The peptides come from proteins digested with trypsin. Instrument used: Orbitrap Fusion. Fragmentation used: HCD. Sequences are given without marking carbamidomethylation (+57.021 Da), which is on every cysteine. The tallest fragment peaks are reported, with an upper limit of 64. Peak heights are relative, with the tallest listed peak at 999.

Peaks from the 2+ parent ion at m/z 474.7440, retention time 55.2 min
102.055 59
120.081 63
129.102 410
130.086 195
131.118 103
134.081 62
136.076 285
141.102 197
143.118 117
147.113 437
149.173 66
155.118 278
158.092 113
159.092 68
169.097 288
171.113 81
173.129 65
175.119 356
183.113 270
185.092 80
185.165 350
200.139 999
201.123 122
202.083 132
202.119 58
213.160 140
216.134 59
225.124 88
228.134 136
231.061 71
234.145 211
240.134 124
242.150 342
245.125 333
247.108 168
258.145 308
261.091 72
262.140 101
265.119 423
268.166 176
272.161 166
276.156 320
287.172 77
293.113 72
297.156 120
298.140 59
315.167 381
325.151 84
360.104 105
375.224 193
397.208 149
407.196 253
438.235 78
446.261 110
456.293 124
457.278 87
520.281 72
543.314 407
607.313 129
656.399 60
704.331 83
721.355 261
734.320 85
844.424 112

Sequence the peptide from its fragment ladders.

The 2+ precursor ion, m/z 474.7440, has neutral mass 947.473 Da.

Reading the y ions from the C-terminus, with water plus a proton (19.018) as the start:
y1 147.113: +128.095 = K
y2 276.156: +129.043 = E
y3 407.196: +131.040 = M
y4 520.281: +113.085 = L/I
y5 607.313: +87.032 = S
y6 721.355: +114.042 = N
Between the last y ion and the whole peptide (MH+): 227.13 = a gap that could be A + R, or L/I + N, or Q + V

These steps get as far as (227.13 Da)NSLMEK, leaving the gaps open. L = Leu or Ile.

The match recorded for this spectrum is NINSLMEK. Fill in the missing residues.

227.13: NI, 227.127 by calculation
Peptide mass: 947.475 Da (calculated).

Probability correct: 99%
Peak identities:
147.113: y1
276.156: y2
407.196: y3
520.281: y4
607.313: y5
721.355: y6
228.134: b2
129.102: y1-18
130.086: y1-17
258.145: y2-18
704.331: y6-17
325.151: b3-17
200.139: a2
297.156: internal INS-18
315.167: internal INS
102.055: immonium E